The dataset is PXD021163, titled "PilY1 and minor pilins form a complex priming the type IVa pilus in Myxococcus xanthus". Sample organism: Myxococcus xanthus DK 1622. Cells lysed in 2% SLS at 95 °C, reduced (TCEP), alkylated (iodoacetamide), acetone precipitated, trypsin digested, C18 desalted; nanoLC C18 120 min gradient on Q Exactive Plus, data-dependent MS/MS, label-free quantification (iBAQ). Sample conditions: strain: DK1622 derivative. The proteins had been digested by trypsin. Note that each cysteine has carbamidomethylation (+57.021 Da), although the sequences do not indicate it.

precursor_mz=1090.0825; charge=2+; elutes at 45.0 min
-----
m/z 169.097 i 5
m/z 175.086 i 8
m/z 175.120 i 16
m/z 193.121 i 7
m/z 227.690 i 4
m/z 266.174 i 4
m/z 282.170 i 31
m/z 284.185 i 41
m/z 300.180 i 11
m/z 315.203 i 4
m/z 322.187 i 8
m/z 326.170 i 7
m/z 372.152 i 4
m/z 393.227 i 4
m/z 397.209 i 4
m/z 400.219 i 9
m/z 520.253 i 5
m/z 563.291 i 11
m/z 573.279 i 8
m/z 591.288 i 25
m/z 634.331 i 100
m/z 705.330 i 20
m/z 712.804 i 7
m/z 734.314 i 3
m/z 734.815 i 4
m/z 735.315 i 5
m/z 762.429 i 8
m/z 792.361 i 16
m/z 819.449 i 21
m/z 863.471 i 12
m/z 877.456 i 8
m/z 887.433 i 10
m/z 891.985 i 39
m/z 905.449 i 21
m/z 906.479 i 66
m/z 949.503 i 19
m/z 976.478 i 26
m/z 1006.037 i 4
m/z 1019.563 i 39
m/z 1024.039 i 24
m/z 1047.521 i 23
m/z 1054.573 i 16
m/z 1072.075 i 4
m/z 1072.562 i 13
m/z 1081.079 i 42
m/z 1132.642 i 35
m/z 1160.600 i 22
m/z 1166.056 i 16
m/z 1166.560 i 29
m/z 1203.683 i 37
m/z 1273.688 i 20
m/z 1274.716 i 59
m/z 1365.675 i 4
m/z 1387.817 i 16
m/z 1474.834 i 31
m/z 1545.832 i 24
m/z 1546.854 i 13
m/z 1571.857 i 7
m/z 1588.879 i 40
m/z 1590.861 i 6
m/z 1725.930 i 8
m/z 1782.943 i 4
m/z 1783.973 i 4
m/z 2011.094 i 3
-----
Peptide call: APLDGHNSLAALISGKPGSAFR
ID confidence: 0.99
Not ruled out: none found
Modifications: none
Precursor error: -1.9 ppm
Backbone bonds with an ion: 19 of 21
Protein match: Cell surface protein (MXAN_4442, Q1D410)
Position in protein: 483-504
Residues whose order the peaks leave open: P17-S19
Peak labels: y6 634.33 | y9 906.48 | y13 1274.72 | parent-H2O^2+ 1081.08 | y16 1588.88 | y18^2+ 891.99 | y10 1019.56 | y12 1203.68 | y11 1132.64 | y15 1474.83 | b10 976.48 | b6 591.29 | b16 1545.83 | b11 1047.52 | b12 1160.60 | b9 905.45 | y8 819.45 | b13 1273.69 | b7 705.33 | y19^2+ 949.50 | y14 1387.82 | y1 175.12 | b8 792.36 | y21^2+ 1054.57 | y17^2+ 863.47 | a6 563.29 | b9-H2O 887.43 | y17 1725.93 | y7 762.43 | a9 877.46 | b6-H2O 573.28 | y2 322.19 | int(PLD) 326.17 | y16-NH3 1571.86 | y5-NH3 520.25 | b2 169.10 | b4 397.21 | y18 1782.94 | y20^2+ 1006.04 | y3 393.23 | y20 2011.09